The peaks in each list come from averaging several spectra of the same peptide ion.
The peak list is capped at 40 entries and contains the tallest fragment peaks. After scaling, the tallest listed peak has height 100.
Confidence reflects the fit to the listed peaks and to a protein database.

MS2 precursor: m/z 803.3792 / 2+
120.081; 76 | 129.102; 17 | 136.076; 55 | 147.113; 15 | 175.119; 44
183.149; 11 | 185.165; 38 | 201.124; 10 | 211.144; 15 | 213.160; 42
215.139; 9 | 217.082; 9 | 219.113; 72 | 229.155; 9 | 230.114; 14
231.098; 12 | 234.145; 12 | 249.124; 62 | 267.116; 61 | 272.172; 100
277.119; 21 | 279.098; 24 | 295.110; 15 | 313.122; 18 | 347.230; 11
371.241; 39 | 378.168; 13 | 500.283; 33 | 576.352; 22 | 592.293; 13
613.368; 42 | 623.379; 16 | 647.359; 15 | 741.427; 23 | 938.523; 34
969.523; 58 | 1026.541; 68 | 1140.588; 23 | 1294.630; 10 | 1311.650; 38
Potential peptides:
#1 YMGNNGPMQLEVPR (confidence 0.99)
Modified residues: none; Formula: C68H108N20O21S2; Calculated monoisotopic mass: 1604.7439 Da; Share of listed intensity explained: 50%; Organism: Escherichia coli; Residues whose order the peaks leave open: Y1-M2, G3-N4, P7-M8
Assignments: 136.076 (immonium Y) | 175.119 (y1) | 267.116 (a2) | 272.172 (y2) | 295.110 (b2) | 371.241 (y3) | 500.283 (y4) | 613.368 (y5) | 741.427 (y6) | 969.523 (y8) | 1026.541 (y9) | 1140.588 (y10) | 1294.630 (y12-NH3) | 1311.650 (y12)

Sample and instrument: The sample derives from Escherichia coli. Method used for fragmentation: HCD.